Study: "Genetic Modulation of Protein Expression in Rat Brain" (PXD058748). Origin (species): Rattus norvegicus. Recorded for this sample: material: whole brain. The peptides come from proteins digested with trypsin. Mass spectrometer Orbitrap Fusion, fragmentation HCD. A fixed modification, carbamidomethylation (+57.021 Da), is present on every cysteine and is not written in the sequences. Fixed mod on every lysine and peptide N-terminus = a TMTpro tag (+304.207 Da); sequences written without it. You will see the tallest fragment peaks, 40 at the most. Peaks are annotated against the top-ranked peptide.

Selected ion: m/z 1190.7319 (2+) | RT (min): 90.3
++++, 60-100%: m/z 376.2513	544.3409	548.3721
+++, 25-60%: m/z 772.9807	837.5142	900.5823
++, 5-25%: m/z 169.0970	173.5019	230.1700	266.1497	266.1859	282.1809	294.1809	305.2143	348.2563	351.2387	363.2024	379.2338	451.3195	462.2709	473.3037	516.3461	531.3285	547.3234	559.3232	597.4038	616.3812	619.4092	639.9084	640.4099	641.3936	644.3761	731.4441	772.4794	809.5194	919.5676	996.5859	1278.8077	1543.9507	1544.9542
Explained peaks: internal-PA = 169.0970, internal-PAP = 266.1497, internal-PAL = 282.1809, internal-PPV = 294.1809, tag ion = 305.2143, a1 = 348.2563, internal-PAPP = 363.2024, b1 = 376.2513, internal-PPAL = 379.2338, y1 = 451.3195, internal-PAPPV = 462.2709, b2 = 473.3037, a3 = 516.3461, b3 = 544.3409, internal-PAPPAL = 547.3234, y2 = 548.3721, internal-PAPPVP = 559.3232, y3 = 619.4092, y10++ = 639.9084, y10++ isotope = 640.4099, b4 = 641.3936, y13++ = 772.4794, y13++ isotope = 772.9807, a6 = 809.5194, b6 = 837.5142, y6 = 900.5823, y10 = 1278.8077, y13 = 1543.9507, y13 isotope = 1544.9542
Top hit: APAPPVPPAPPALPALAPK [almost certain]
Precursor error: -2.0 ppm
Share of listed intensity explained: 85%
Bond coverage: 10 of 18
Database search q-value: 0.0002
Measured neutral mass: 2379.449 Da